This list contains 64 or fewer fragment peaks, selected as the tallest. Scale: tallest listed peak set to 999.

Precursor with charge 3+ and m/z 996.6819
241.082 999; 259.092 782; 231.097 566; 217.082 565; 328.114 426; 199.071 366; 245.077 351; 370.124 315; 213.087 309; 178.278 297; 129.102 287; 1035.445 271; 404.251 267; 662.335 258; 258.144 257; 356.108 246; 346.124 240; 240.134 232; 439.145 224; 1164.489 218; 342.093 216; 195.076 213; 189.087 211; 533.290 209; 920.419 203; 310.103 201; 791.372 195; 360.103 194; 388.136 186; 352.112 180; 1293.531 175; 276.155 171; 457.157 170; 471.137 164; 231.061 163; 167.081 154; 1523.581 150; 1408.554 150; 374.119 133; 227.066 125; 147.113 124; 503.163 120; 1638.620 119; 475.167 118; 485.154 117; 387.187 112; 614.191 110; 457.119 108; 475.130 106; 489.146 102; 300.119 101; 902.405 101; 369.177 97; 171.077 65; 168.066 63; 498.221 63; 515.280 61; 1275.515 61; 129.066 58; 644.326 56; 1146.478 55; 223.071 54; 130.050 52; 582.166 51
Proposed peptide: EESEEEEEDDEDDDEEDEEEEKEK
Confidence in the match: 99%
Modifications: none
Chemical formula: C114H166N26O68
Matched intensity: 78%
Source protein: Protein DEK (Dek, Q7TNV0)
Organism: Mus musculus
Fragment annotation: 147.11 is y1, 276.16 is y2, 404.25 is y3, 533.29 is y4, 662.34 is y5, 791.37 is y6, 920.42 is y7, 1035.45 is y8, 1164.49 is y9, 1293.53 is y10, 1408.55 is y11, 1523.58 is y12, 1638.62 is y13, 259.09 is b2, 346.12 is b3, 475.17 is b4, 129.10 is y1-H2O, 258.14 is y2-H2O, 515.28 is y4-H2O, 644.33 is y5-H2O, 387.19 is y6-H2O^2, 902.41 is y7-H2O, 1146.48 is y9-H2O, 1275.52 is y10-H2O, 241.08 is b2-H2O, 328.11 is b3-H2O, 457.16 is b4-H2O, 231.10 is a2, 189.09 is int. ES-CO, 199.07 is int. ES-H2O, 217.08 is int. ES, 227.07 is int. ED-H2O, 231.06 is int. DD, 245.08 is int. ED, 342.09 is int. EDD-H2O, 356.11 is int. EED-H2O, 360.10 is int. EDD, 370.12 is int. EEE-H2O, 374.12 is int. EED, 388.14 is int. EEE, 475.13 is int. DDED, 489.15 is int. EEDD, 503.16 is int. EEED

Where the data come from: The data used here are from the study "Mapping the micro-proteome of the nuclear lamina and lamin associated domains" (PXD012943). This one is from Mus musculus. The protein sample was treated with trypsin for digestion. The instrument was LTQ Orbitrap, and the fragmentation method was HCD.